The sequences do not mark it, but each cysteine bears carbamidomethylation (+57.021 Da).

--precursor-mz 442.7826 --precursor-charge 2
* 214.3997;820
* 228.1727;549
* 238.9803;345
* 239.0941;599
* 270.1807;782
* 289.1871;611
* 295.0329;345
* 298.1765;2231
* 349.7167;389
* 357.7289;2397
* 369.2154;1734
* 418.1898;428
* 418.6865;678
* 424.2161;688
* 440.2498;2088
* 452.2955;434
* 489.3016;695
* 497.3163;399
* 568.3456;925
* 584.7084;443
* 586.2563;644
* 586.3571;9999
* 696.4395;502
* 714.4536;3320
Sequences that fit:
- AVKPK(lac)AAK (85%)
Theoretical neutral mass: 883.5491 Da
Mass error: +1.7 ppm
Share of listed intensity explained: 76%
Neutral mass: 883.551 Da
Order not shown by the fragments: A1-V2, A6-K8
Peaks accounted for: y_5+ 586.3571, y_6+ 714.4536, y_6++ 357.7289, internal PK(lac) 298.1765, internal PK(lac)AA 440.2498, internal PK(lac)A 369.2154, internal PK(lac)-CO 270.1807, y_4+ 489.3016, y_3+ 289.1871, internal VK 228.1727

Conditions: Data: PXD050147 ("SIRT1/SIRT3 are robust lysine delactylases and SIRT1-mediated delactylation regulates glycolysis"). In terms of species, the sample is from Homo sapiens. Sample conditions: strain: HepG2; material: cells; health: hepatoblastoma; genotype: SIRT1 knockout; extract: lysine lactylation peptide enrichment (pan anti-Kla). The peptides come from proteins digested with trypsin. Spectra from Q Exactive HF, fragmentation method HCD.